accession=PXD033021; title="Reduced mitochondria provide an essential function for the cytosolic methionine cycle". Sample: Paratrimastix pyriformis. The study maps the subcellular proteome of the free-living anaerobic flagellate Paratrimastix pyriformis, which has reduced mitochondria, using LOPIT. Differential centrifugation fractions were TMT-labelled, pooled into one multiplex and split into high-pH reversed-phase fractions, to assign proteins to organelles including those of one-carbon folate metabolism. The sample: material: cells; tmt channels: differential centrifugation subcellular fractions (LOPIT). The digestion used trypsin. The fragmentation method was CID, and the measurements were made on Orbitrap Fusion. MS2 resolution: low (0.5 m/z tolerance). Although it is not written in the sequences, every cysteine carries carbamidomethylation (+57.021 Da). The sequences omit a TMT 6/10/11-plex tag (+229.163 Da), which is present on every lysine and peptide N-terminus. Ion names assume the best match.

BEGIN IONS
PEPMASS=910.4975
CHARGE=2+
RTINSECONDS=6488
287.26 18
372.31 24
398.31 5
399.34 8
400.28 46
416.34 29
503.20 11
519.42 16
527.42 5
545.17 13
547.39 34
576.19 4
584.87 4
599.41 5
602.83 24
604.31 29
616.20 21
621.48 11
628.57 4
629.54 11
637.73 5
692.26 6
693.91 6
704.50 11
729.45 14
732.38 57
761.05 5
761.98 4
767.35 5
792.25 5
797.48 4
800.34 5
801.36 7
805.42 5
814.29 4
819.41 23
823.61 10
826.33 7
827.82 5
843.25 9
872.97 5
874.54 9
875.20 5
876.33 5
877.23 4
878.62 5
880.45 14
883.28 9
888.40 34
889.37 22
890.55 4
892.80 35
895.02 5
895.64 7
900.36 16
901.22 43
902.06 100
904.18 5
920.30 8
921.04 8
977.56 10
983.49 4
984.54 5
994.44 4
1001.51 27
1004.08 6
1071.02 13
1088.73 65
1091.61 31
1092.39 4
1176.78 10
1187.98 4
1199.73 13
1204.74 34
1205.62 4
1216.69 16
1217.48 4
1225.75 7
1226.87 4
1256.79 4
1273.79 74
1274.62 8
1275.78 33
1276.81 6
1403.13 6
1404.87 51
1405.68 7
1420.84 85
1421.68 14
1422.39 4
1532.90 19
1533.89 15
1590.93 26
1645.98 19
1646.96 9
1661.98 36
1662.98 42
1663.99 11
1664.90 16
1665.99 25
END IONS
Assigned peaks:
m/z 416.34: y3
m/z 616.20: y5
m/z 729.45: y6
m/z 900.36: y8
m/z 1001.51: y9
m/z 1088.73: y10
m/z 1216.69: y11
m/z 1273.79: y12
m/z 1420.84: y13
m/z 287.26: b1
m/z 400.28: b2
m/z 547.39: b3
m/z 604.31: b4
m/z 732.38: b5
m/z 819.41: b6
m/z 977.56: b8
m/z 1091.61: b9
m/z 1204.74: b10
m/z 1275.78: b11
m/z 1404.87: b12
m/z 1532.90: b13
m/z 1645.98: b14
m/z 398.31: y3-H2O
m/z 399.34: y3-NH3
m/z 527.42: y4-H2O
m/z 599.41: y5-NH3
m/z 983.49: y9-H2O
m/z 984.54: y9-NH3
m/z 1199.73: y11-NH3
m/z 1256.79: y12-NH3
m/z 801.36: b6-H2O
m/z 372.31: a2
m/z 519.42: a3
m/z 704.50: a5
m/z 545.17: y4 or y10++
m/z 901.22: prec-H2O++
m/z 1205.62: b10 iso1
m/z 1274.62: y12 iso1
m/z 1276.81: b11 iso1
m/z 1405.68: b12 iso1
m/z 1421.68: y13 iso1
m/z 1646.96: b14 iso1
Best hit: GIFGQSTGNLAEQLR
Conf.: confident
Mods: only the fixed ones
Chemical formula: C76[13C]4H131N22[15N]O25
Theoretical neutral mass: 1818.9791 Da
Precursor mass error: +0.7 ppm
Share of listed intensity explained: 59%
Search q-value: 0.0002
Protein: SNF7 family protein (PAPYR_4146, A0ABQ8UN83)
Protein positions: 2-16
Taxon: Paratrimastix pyriformis
Precursor neutral mass: 1818.980 Da